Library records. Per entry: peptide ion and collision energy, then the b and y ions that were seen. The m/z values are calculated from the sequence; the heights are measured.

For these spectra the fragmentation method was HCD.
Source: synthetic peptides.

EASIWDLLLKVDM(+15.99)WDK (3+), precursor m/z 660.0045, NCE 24
147.113 30 y1
201.087 40 b2
288.119 20 b3
469.226 30 y7^2+
525.768 20 y8^2+
582.310 40 y9^2+
595.254 10 y4
638.852 90 y10^2+
696.366 310 y11^2+
789.405 999 y12^2+
809.350 20 y6
845.947 70 y13^2+
889.463 190 y14^2+
924.982 20 y15^2+
937.445 10 y7
1050.529 10 y8

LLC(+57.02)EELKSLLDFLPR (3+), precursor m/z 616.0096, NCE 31
175.119 20 y1
227.175 170 b2
272.172 180 y2
385.256 100 y3
387.206 60 b3
487.255 30 b8^2+
532.324 400 y4
544.827 80 y9^2+
601.369 70 y10^2+
645.291 60 b5
647.351 480 y5
665.890 70 y11^2+
730.411 180 y12^2+
758.375 30 b6
760.435 300 y6
810.427 999 y13^2+
866.969 240 y14^2+
873.519 120 y7
886.470 10 b7
960.551 430 y8
973.502 100 b8
1086.586 30 b9
1088.646 140 y9
1201.730 60 y10
1330.773 30 y11

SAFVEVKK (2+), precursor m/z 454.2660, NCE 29
147.113 150 y1
159.076 559 b2
275.208 250 y2
301.697 30 y5^2+
306.145 280 b3
374.276 250 y3
375.231 609 y6^2+
405.213 40 b4
410.750 180 y7^2+
503.319 609 y4
534.256 40 b5
602.387 789 y5
749.456 999 y6
820.493 70 y7

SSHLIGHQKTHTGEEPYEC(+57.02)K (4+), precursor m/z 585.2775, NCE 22
307.143 271 y2
348.655 457 y5^2+
366.693 102 b7^2+
425.214 85 b4
430.722 119 b8^2+
462.241 85 b13^3+
505.255 152 b14^3+
548.269 999 b15^3+
556.732 203 y9^2+
580.620 102 b16^3+
600.937 102 y15^3+
613.823 237 b11^2+
638.632 203 y16^3+
676.327 372 y17^3+
677.989 237 b18^3+
696.302 745 y5
722.013 169 y18^3+
731.332 102 b19^3+
739.833 152 y12^2+
757.379 119 b14^2+
821.900 390 b15^2+
825.345 119 y6
951.958 102 b17^2+
957.444 85 y16^2+

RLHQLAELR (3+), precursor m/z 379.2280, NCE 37
175.119 619 y1
204.129 270 b3^2+
268.159 290 b4^2+
270.192 500 b2
288.203 999 y2
324.701 20 b5^2+
407.251 959 b3
417.246 210 y3
488.283 659 y4
490.288 30 y8^2+
535.310 220 b4
601.367 290 y5
729.425 60 y6

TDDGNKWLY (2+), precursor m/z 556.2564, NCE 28
182.081 999 y1
217.082 400 b2
295.165 340 y2
332.109 180 b3
389.130 20 b4
409.177 170 b7^2+
465.719 130 b8^2+
481.245 30 y3
503.173 70 b5
505.733 10 y8^2+
609.340 70 y4
631.268 200 b6
723.382 40 y5
780.404 190 y6
817.348 659 b7
895.431 370 y7
930.432 589 b8
1010.458 170 y8

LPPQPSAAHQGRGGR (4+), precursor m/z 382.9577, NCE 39
175.119 470 y1
211.144 90 b2
251.646 60 y5^2+
256.472 80 y7^3+
289.162 140 y3
315.675 150 y6^2+
365.192 60 y11^3+
384.205 380 y7^2+
419.723 280 y8^2+
455.242 290 y9^2+
498.758 549 y10^2+
547.284 999 y11^2+
611.313 100 y12^2+
630.343 60 y6
767.402 50 y7

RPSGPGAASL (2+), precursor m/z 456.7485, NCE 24
132.102 230 y1
219.134 649 y2
254.161 40 b2
290.171 70 y3
312.167 140 b7^2+
341.193 10 b3
347.685 270 b8^2+
391.201 410 b9^2+
398.215 20 b4
515.282 20 y6
552.289 50 b6
623.326 370 b7
659.336 10 y8
694.363 999 b8
781.395 440 b9

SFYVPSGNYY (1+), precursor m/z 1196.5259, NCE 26
235.108 30 b2
398.171 160 b3
497.239 50 b4
700.294 999 y6
799.362 90 y7
852.389 20 b8
962.425 10 y8
1015.452 40 b9

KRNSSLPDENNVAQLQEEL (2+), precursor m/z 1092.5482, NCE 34
132.102 180 y1
261.145 70 y2
285.203 70 b2
390.187 90 y3
399.246 90 b3
486.278 60 b4
518.246 150 y4
573.310 130 b5
628.305 450 b11^2+
631.330 50 y5
677.839 260 b12^2+
686.394 999 b6
713.358 350 b13^2+
759.388 80 y6
777.387 500 b14^2+
783.447 60 b7
833.929 310 b15^2+
897.958 270 b16^2+
898.474 749 b8
962.480 170 b17^2+
1027.001 180 b18^2+
1027.517 290 b9
1028.501 100 y18^2+
1141.560 110 b10
1255.603 160 b11
1354.671 170 b12
1425.708 130 b13

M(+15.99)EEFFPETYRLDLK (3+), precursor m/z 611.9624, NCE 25
147.113 160 y1
260.197 999 y2
277.085 410 b2
406.128 340 b3
454.764 70 y7^2+
519.285 10 y8^2+
553.196 150 b4
567.811 919 y9^2+
641.346 490 y10^2+
673.790 10 b10^2+
700.265 110 b5
714.880 649 y11^2+
779.401 679 y12^2+
787.845 180 b12^2+
843.922 180 y13^2+
908.520 40 y7
1037.563 10 y8
1134.615 110 y9

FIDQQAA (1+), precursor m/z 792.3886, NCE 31
161.092 70 y2
261.160 440 b2
289.151 390 y3
376.187 320 b3
417.209 140 y4
504.245 669 b4
532.236 250 y5
632.304 999 b5
703.341 729 b6

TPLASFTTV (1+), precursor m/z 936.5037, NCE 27
199.108 92 b2
219.134 79 y2
312.192 368 b3
383.229 999 b4
470.261 789 b5
554.282 145 y5
617.329 710 b6
625.319 210 y6
718.377 868 b7
819.425 394 b8
835.456 131 y8